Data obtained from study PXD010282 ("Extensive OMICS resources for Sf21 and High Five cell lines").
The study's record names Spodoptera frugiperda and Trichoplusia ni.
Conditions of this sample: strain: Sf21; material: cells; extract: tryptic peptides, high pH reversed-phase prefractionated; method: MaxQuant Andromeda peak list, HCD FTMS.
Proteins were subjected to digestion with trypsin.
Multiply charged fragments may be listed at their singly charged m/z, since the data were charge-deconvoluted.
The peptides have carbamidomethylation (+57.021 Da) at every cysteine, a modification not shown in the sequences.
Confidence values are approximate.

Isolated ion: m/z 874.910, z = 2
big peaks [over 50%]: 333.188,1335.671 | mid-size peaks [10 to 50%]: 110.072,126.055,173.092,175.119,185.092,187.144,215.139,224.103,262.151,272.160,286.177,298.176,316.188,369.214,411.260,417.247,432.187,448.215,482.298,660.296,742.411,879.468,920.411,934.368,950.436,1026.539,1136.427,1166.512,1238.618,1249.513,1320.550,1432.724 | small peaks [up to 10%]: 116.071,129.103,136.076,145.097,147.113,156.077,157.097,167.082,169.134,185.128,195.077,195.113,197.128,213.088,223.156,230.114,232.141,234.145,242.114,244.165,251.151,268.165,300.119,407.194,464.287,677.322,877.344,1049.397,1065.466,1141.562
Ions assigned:
- 175.119: y1 +R
- 232.141: y2 +G
- 333.188: y3 +T
- 448.215: y4 +N[Deamidated]
- 660.296: y6 +PD
- 877.344: y8 +GC
- 934.368: y9 +G
- 1049.397: y10 +D
- 1136.427: y11 +S
- 1249.513: y12 +L
- 1320.550: y13 +A
- 215.139: b2 +TL
- 316.188: b3 +T
- 197.128: b2-H2O
- 298.176: b3-H2O
- 411.260: b4-H2O
- 482.298: b5-H2O
- 187.144: a2
- 185.092: int(PD-CO)
- 185.128: int(IA)
- 213.088: int(PD)
- 268.165: int(TIA-H2O)
- 272.160: int(ALS)
- 286.177: int(TIA)
Shortlist:
1) TLTIALSDGGCPDN[Deamidated]TGR (99%)
Modified residues: deamidation on N14
Calculated mass: 1747.8047 Da
Cleavages seen: 13 of 16
Precursor neutral mass: 1747.805 Da